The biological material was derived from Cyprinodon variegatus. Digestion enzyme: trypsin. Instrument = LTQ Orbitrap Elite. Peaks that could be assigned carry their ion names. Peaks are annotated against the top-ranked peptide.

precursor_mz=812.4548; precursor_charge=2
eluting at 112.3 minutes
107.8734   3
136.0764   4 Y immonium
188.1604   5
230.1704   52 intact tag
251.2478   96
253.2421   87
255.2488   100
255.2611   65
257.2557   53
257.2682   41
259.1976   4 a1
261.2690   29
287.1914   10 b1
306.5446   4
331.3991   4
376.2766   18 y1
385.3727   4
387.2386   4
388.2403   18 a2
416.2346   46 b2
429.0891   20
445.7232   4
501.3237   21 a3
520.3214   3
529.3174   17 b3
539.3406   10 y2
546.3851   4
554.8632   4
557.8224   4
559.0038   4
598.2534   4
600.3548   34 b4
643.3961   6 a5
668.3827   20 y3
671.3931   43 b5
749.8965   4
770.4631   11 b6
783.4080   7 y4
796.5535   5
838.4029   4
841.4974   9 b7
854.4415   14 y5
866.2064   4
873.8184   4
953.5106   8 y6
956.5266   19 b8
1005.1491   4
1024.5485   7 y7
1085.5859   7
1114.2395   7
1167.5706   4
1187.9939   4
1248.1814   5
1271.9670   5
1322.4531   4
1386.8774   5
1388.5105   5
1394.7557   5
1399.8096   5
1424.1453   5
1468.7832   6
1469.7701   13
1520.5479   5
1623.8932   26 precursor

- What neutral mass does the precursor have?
  1622.895 Da, from (m/z − 1.00728) × 2.

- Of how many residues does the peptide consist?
  Length: 11 residues.

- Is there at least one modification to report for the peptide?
  Yes, it has a TMT 6/10/11-plex tag on the N-terminus and a TMT 6/10/11-plex tag on K11.

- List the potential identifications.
  [TMT6plex]-GEIAAVADEYK[TMT6plex]
Estimated confidence: near certain, 99%

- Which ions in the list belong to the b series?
  b1, b2, b3, b4, b5, b6, b7 and b8.

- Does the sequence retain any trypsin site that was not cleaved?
  Missed sites: 0.